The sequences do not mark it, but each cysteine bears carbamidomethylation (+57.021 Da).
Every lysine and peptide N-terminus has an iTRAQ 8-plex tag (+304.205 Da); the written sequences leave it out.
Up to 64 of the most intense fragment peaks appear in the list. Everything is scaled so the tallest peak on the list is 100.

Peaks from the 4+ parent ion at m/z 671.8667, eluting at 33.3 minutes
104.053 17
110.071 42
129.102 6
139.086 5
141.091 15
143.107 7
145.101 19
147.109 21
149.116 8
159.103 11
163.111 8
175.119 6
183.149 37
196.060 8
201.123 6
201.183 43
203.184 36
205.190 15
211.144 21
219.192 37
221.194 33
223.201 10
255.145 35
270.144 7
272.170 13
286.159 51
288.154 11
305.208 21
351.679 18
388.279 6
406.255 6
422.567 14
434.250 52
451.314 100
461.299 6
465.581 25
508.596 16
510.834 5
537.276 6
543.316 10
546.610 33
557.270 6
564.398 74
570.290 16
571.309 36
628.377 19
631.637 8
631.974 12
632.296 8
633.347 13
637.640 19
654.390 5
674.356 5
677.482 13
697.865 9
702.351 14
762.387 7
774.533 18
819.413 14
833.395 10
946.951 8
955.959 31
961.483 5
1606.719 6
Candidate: EHMMKEENASDPLIK, probability 99%
Modified residues: only the fixed ones; Calculated monoisotopic mass: 2683.4441 Da; Precursor error: -2.4 ppm; Explained intensity: 62%; Backbone bonds with an ion: 13 of 14; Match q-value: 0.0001; Species: Capra hircus; Precursor neutral mass: 2683.438 Da
Peak assignments:
451.314: y1
564.398: y2
677.482: y3
774.533: y4
434.250: b1
571.309: b2
286.159: b2^2
702.351: b3
351.679: b3^2
833.395: b4
633.347: b5^2
422.567: b5^3
697.865: b6^2
465.581: b6^3
762.387: b7^2
508.596: b7^3
819.413: b8^2
546.610: b8^3
570.290: b9^3
955.959: b11^2
637.640: b11^3
946.951: b11-H2O^2
406.255: a1
543.316: a2
674.356: a3
183.149: int PL-CO
211.144: int PL
104.053: immonium M
110.071: immonium H
305.208: intact tag

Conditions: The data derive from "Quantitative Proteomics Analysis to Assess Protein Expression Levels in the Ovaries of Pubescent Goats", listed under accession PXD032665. Biological source: Capra hircus. The sample: strain: Anhui white goat; material: ovary; itraq mix: prepubertal and pubertal ovaries. Digestion: trypsin. Acquisition was done on Q Exactive HF.